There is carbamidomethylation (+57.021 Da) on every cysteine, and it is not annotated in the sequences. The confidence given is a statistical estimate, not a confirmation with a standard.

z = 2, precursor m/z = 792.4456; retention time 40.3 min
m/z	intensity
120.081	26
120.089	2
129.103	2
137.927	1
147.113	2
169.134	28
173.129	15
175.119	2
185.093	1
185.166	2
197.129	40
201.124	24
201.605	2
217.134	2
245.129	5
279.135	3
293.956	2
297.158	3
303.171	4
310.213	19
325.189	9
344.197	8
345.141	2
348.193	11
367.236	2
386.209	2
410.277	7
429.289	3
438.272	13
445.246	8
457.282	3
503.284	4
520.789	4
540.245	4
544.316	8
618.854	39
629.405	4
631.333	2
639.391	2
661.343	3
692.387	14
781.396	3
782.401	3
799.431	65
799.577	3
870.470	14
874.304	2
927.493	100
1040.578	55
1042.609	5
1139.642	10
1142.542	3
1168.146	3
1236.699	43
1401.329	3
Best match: SLFPVIGAPAQNEIK (0.99)
Formula: C73H118N18O21
Theoretical neutral mass: 1582.8719 Da
Precursor error: +3.0 ppm
Cleavages seen: 9 of 14
From protein: Interleukin-1 receptor-like 1 (IL1RL1, Q01638)
Position in protein: 209-223
Protein's organism: Homo sapiens
Residues the ladder does not order: S1-L2, P9-Q11, N12-I14
Annotated peaks:
120.081	26	Imm-F
120.089	2	none
129.103	2	y1-18
137.927	1	none
147.113	2	y1
169.134	28	int PV-28
173.129	15	a2
175.119	2	none
185.093	1	none
185.166	2	none
197.129	40	int PV
201.124	24	b2
201.605	2	none
217.134	2	int FP-28
245.129	5	int FP
279.135	3	none
293.956	2	none
297.158	3	int PAQ
303.171	4	none
310.213	19	int PVI
325.189	9	none
344.197	8	int FPV
345.141	2	none
348.193	11	b3
367.236	2	int PVIG
386.209	2	none
410.277	7	none
429.289	3	none
438.272	13	int PVIGA
445.246	8	b4
457.282	3	int LFPV
503.284	4	y4
520.789	4	y10^2
540.245	4	int PAQNE
544.316	8	b5
618.854	39	y12^2
629.405	4	none
631.333	2	none
639.391	2	b6-18
661.343	3	none
692.387	14	y13^2
781.396	3	none
782.401	3	y7-17
799.431	65	y7
799.577	3	none
870.470	14	y8
874.304	2	none
927.493	100	y9
1040.578	55	y10
1042.609	5	none
1139.642	10	y11
1142.542	3	none
1168.146	3	none
1236.699	43	y12
1401.329	3	none

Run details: Taxon: Homo sapiens. The data were collected using HCD fragmentation.